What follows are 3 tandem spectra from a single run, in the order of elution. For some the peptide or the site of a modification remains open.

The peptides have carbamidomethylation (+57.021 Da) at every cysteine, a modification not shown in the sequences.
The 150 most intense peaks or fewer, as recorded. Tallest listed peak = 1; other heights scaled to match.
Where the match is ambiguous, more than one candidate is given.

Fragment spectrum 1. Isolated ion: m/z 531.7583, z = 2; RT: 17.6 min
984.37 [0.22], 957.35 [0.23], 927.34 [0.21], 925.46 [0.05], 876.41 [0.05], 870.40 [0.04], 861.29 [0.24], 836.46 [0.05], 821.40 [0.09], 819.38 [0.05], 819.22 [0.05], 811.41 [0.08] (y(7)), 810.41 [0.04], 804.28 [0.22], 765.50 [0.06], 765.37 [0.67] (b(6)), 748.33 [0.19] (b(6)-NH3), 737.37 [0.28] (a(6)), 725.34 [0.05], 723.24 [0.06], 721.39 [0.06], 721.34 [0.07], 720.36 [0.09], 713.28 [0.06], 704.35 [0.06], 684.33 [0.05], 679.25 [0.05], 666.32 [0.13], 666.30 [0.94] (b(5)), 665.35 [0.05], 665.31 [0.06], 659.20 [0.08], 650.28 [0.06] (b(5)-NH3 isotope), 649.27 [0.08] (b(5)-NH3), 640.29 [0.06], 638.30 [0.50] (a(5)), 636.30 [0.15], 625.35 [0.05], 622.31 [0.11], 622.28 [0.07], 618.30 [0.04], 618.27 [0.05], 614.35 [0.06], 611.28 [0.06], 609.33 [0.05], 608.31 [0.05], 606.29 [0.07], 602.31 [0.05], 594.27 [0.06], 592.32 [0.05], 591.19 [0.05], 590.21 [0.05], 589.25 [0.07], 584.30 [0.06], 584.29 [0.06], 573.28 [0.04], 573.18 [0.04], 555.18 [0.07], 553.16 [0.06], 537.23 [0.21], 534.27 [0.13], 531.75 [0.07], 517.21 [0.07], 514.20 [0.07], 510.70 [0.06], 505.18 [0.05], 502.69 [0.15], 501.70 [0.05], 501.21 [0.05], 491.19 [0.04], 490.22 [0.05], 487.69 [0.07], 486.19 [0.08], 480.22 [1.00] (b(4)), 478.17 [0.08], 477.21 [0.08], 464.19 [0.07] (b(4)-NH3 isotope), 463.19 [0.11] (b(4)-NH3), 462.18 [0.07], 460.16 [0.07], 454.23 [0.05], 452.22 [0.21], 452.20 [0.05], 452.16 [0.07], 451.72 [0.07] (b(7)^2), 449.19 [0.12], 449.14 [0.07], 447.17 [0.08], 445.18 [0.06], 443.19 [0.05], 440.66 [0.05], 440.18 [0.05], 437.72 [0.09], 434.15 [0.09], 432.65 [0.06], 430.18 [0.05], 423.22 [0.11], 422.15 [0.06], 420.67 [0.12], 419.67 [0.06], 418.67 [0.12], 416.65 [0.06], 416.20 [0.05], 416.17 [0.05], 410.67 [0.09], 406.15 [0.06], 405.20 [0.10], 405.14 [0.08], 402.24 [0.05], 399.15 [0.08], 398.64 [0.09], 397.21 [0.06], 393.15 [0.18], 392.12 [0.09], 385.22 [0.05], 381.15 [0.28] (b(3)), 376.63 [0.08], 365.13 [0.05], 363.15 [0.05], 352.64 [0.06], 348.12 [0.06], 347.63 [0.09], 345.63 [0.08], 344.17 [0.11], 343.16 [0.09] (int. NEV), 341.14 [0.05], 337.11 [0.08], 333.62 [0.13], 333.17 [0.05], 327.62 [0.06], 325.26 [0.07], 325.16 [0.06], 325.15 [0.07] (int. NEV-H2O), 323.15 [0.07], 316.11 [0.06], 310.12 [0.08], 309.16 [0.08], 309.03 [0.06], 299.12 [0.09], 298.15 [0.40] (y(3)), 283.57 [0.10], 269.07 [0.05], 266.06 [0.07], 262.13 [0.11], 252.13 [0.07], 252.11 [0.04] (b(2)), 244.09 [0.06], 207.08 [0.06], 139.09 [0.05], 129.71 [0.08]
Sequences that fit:
#1 HNEVWVHAA | secure, 99%

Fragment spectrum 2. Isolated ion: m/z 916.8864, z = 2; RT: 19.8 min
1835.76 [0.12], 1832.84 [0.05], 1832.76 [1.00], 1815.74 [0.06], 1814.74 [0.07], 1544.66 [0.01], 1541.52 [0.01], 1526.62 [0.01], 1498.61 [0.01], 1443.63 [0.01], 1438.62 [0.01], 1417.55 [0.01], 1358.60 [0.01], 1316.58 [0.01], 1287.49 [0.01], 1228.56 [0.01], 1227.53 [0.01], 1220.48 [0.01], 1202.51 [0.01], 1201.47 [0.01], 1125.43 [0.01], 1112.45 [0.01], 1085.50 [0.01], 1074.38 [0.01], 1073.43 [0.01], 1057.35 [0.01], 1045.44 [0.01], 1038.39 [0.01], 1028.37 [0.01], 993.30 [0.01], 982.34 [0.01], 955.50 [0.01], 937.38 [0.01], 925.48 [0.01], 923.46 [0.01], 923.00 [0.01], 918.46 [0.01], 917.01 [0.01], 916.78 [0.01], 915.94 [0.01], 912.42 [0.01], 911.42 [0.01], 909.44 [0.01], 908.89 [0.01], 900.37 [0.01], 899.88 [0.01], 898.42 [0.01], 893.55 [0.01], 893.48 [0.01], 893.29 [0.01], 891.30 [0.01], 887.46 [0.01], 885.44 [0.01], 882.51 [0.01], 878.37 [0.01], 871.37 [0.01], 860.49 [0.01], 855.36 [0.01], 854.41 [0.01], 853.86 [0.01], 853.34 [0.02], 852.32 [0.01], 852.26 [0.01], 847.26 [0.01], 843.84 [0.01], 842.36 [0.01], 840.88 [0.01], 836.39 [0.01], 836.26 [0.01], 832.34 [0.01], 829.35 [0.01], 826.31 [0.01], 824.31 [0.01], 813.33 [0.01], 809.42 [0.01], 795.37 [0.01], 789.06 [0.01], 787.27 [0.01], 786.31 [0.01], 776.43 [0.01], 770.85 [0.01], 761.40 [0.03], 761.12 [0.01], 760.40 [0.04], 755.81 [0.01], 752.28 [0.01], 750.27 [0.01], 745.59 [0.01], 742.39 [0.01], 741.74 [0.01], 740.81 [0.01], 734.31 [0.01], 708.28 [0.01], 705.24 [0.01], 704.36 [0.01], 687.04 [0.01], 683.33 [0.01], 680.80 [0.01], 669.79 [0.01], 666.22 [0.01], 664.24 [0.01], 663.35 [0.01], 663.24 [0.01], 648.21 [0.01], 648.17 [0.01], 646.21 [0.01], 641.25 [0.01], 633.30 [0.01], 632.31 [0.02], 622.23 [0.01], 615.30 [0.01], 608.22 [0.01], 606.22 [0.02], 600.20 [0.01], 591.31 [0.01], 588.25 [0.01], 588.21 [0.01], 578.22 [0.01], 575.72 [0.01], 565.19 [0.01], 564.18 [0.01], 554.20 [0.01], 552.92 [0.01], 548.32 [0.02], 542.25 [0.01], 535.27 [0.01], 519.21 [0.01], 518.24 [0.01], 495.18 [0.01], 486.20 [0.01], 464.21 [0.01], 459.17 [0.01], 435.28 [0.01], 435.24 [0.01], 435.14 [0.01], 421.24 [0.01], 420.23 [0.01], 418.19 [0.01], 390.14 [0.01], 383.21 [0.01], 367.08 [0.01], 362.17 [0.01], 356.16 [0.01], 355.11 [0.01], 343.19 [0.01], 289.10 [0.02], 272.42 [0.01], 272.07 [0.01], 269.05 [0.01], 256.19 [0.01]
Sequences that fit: no reliable match

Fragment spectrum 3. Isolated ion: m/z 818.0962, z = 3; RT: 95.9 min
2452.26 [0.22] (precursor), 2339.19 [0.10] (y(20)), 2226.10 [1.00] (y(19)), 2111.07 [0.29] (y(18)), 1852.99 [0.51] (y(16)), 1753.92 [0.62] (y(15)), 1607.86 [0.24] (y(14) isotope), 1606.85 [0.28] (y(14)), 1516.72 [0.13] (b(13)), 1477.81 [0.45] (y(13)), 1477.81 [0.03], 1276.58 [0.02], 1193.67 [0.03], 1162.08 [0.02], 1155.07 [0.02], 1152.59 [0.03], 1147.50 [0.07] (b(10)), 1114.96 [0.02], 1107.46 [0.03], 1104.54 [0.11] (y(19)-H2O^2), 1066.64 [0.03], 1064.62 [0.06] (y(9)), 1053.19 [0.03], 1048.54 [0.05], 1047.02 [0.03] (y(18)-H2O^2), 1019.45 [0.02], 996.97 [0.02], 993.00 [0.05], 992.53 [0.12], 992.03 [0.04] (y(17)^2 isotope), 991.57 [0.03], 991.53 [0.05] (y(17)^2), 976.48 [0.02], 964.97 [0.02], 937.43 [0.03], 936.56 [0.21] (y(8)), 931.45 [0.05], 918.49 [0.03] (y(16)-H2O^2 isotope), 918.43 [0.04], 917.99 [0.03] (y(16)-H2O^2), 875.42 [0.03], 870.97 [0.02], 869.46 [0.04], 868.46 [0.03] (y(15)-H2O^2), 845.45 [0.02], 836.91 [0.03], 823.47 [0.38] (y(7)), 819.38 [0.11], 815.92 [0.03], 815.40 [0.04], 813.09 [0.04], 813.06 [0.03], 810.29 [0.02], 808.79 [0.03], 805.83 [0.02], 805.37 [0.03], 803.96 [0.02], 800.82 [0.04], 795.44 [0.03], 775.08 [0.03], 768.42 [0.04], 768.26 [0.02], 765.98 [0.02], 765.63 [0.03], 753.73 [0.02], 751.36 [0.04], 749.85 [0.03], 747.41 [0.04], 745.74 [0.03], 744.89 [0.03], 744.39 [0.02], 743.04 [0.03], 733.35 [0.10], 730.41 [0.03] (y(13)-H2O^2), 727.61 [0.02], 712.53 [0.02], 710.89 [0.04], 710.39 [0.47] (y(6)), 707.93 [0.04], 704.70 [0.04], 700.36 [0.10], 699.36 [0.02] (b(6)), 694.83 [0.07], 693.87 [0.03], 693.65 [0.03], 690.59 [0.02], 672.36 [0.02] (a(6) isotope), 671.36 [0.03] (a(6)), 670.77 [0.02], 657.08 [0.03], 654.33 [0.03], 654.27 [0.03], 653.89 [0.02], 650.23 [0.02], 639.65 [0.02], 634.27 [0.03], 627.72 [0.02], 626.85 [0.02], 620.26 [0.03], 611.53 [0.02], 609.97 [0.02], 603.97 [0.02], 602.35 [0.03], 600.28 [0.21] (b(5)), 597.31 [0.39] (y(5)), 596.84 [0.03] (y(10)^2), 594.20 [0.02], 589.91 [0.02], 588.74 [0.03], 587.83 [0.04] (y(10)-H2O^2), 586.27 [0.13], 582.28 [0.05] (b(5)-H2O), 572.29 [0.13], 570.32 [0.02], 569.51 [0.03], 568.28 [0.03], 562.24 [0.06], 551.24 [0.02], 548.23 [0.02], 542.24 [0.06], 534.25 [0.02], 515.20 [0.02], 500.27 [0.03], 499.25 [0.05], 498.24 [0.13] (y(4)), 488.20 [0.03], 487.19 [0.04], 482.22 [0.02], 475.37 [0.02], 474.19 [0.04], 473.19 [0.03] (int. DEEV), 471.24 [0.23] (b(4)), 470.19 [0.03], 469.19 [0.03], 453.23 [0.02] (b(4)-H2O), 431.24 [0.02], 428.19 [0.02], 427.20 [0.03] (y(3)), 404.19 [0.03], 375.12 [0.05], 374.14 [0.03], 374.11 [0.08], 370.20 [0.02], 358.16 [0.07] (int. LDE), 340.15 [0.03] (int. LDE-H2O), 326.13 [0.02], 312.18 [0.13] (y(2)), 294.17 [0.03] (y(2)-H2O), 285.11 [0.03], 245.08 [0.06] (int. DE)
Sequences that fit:
#1 ILDEEVFEGDIQQLLIVADHR | secure, 99%

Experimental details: Digestion was done with trypsin. The experiment used timsTOF Pro as its mass spectrometer.